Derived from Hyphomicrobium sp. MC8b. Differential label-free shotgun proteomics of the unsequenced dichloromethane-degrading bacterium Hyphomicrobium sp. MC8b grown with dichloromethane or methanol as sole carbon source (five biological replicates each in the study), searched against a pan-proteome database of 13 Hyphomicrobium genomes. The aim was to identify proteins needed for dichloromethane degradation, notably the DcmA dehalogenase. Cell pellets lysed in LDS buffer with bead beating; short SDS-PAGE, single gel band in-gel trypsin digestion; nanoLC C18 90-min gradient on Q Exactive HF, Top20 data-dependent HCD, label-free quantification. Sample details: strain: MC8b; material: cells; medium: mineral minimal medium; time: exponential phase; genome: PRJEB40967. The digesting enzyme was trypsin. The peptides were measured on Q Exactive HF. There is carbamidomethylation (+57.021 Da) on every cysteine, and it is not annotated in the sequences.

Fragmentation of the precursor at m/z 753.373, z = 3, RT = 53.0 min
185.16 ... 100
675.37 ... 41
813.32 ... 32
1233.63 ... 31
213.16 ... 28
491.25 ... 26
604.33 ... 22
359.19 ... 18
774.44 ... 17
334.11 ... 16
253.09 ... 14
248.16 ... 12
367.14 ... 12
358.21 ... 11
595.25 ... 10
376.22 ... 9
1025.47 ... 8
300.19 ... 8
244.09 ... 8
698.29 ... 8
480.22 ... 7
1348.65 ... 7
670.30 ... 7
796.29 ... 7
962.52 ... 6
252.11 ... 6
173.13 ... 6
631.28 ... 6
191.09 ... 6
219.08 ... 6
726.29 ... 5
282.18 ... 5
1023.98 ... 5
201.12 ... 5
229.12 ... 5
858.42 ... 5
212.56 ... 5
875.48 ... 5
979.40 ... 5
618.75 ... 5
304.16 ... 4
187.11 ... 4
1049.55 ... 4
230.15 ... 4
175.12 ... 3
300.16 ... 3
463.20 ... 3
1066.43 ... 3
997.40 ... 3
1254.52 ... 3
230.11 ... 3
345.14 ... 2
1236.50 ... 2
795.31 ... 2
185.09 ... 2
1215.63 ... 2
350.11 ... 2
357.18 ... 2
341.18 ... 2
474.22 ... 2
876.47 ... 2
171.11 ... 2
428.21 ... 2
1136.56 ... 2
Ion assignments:
248.16 y2
376.22 y3
491.25 y4
604.33 y5
675.37 y6
774.44 y7
875.48 y8
962.52 y9
1049.55 y10
1233.63 y12
1348.65 y13
213.16 b2
300.19 b3
1025.47 b9
230.15 y2-H2O
358.21 y3-H2O
359.19 y3-NH3
474.22 y4-NH3
1215.63 y12-H2O
282.18 b3-H2O
185.16 a2
171.11 int VA
173.13 int TV-CO
185.09 int P[Oxidation]A
187.11 int VS
191.09 int SM-CO
201.12 int TV
219.08 int SM
229.12 int DL
230.11 int QT
244.09 int DQ
252.11 int NH
253.09 int HD
334.11 int SMD
345.14 int DQT
357.18 int LDQ
367.14 int NHD
428.21 int ALDQ
480.22 int DLNH
Rank 1: LVSMDLNHDP[Oxidation]ASSTVALDQTK (80%) or LVSM[Oxidation]DLNHDPASSTVALDQTK (15%)
Localization is not certain.
Protein: Glyceraldehyde-3-phosphate dehydrogenase (SAMN04488557_0847, A0A1I7MZG2)